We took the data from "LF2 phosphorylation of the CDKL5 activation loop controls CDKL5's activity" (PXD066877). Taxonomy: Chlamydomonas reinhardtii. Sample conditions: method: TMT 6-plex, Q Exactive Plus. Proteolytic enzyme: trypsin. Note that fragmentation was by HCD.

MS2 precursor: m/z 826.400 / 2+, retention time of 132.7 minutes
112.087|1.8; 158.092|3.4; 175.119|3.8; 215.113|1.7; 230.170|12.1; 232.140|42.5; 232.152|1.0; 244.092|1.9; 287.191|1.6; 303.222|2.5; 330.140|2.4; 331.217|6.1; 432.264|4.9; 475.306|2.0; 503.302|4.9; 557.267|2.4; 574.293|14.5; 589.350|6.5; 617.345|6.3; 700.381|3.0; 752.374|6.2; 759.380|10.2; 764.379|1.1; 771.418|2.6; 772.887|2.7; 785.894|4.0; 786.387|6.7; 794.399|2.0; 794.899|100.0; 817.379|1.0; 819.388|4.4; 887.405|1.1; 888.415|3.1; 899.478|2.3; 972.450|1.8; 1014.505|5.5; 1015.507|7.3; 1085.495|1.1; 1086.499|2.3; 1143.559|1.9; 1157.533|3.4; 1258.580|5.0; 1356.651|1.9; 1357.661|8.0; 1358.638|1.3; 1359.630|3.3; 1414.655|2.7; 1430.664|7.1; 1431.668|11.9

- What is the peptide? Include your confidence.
  1) (+229.16)-TTANM(+15.99)AQDQVDGR (99%)

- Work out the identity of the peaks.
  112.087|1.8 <imm R-NH3>; 158.092|3.4 <y1-NH3>; 175.119|3.8 <y1>; 215.113|1.7 <y2-NH3>; 230.170|12.1 <whole tag>; 232.140|42.5 <y2>; 232.152|1.0 <none>; 244.092|1.9 <none>; 287.191|1.6 <none>; 303.222|2.5 <a1>; 330.140|2.4 <y3-NH3>; 331.217|6.1 <b1>; 432.264|4.9 <b2>; 475.306|2.0 <a3>; 503.302|4.9 <b3>; 557.267|2.4 <y5-NH3>; 574.293|14.5 <y5>; 589.350|6.5 <a4>; 617.345|6.3 <b4>; 700.381|3.0 <b5-CH4SO>; 752.374|6.2 <none>; 759.380|10.2 <none>; 764.379|1.1 <b5>; 771.418|2.6 <b6-CH4SO>; 772.887|2.7 <none>; 785.894|4.0 <none>; 786.387|6.7 <none>; 794.399|2.0 <prec-CH4SO 2+>; 794.899|100.0 <none>; 817.379|1.0 <y7>; 819.388|4.4 <none>; 887.405|1.1 <none>; 888.415|3.1 <y8>; 899.478|2.3 <b7-CH4SO>; 972.450|1.8 <none>; 1014.505|5.5 <b8-CH4SO>; 1015.507|7.3 <none>; 1085.495|1.1 <y10-CH4SO>; 1086.499|2.3 <none>; 1143.559|1.9 <none>; 1157.533|3.4 <none>; 1258.580|5.0 <none>; 1356.651|1.9 <b11-CH4SO>; 1357.661|8.0 <none>; 1358.638|1.3 <none>; 1359.630|3.3 <none>; 1414.655|2.7 <none>; 1430.664|7.1 <none>; 1431.668|11.9 <none>

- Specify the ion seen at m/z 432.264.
  At m/z 432.264: b2, corresponding to the first 2 residues (TT), charge 1+.